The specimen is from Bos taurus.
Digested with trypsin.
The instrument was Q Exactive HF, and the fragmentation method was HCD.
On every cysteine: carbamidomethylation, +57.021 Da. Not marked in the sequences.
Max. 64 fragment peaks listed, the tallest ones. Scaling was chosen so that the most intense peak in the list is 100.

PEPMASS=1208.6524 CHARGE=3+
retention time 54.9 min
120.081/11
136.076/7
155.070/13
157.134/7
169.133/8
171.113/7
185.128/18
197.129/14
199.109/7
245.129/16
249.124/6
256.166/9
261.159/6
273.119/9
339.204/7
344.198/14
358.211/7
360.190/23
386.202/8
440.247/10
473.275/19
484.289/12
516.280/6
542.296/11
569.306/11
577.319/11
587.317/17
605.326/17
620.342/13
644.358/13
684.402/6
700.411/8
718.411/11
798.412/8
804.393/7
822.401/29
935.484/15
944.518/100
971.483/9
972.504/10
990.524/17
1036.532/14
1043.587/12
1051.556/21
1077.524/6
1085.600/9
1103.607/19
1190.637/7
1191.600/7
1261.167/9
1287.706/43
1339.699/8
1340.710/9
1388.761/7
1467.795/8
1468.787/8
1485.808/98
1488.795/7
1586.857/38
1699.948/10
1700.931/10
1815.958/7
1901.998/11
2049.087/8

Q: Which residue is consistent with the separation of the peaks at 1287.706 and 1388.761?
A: The gap equals 101.055 and corresponds to threonine (T), which has a residue mass of 101.048.

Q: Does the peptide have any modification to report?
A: No modification to report.

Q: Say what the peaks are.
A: F immonium 120.081; Y immonium 136.076; a2 157.134; PV-CO internal 169.133; GI internal 171.113; b2 185.128; PV internal 197.129; TP internal 199.109; PF internal 245.129; TF internal 249.124; b3 256.166; FI internal 261.159; SQG internal 273.119; b4-H2O 339.204; PFV internal 344.198; PVY internal 360.190; ISQG internal 386.202; b5-H2O 440.247; IPVY internal 473.275; y4 484.289; PTPFV internal 542.296; b6-H2O 587.317; b6 605.326; PVYLF internal 620.342; y11++ 644.358; y6 684.402; b7 718.411; y8 944.518; b10 990.524; y9 1043.587; b11-H2O 1085.600; b11 1103.607; y22++ 1261.167; y11 1287.706; y12 1388.761; y13-H2O 1467.795; y13-NH3 1468.787; y13 1485.808; y14 1586.857; y15 1699.948; y17 1901.998

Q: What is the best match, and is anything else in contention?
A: LAATTFISQGIPVYLFSDITPTPFVPYTVSHLK, 0.99

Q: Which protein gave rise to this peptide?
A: PGM2 protein (PGM2, A6QQ11), residues 138 to 170.

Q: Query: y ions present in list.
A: y4, y6, y8, y9, y11, y12, y13, y14, y15, y17 and y22.

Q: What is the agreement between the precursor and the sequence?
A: Calculated m/z: 1208.6515; error: +0.7 ppm.

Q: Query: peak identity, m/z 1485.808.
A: m/z 1485.808 represents y13, namely the last 13 residues (PTPFVPYTVSHLK), charge 1+.